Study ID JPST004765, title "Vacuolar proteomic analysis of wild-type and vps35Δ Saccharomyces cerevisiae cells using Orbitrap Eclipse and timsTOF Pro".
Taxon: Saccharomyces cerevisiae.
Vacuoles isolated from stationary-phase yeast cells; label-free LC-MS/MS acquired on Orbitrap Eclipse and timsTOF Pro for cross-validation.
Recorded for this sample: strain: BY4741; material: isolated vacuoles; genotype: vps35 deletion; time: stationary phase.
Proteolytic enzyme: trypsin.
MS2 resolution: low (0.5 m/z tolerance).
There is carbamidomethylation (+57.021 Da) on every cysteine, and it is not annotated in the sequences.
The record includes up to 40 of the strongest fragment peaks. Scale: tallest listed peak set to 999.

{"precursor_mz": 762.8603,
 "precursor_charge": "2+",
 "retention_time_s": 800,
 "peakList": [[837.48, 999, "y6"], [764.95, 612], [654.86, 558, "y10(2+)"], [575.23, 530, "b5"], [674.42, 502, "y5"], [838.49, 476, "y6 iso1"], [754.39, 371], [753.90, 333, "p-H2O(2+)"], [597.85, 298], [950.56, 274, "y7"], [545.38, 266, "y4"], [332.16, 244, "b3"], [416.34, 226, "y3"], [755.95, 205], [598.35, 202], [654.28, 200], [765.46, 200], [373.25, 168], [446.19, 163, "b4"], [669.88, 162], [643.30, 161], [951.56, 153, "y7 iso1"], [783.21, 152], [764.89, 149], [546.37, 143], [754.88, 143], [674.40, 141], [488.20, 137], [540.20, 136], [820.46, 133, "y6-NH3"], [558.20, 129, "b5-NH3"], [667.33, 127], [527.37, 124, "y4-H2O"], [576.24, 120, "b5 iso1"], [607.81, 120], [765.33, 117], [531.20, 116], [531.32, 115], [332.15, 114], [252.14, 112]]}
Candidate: SEDNEIYEELKR
Confidence in the match: firm
PTMs: none
Theoretical neutral mass: 1523.7104 Da
Precursor mass error: -2.8 ppm
Matched intensity: 54%
Backbone bonds with an ion: 8 of 11
Species: Saccharomyces cerevisiae
Precursor neutral mass: 1523.706 Da
Order not fixed by the main ion series: S1-E2, L10-R12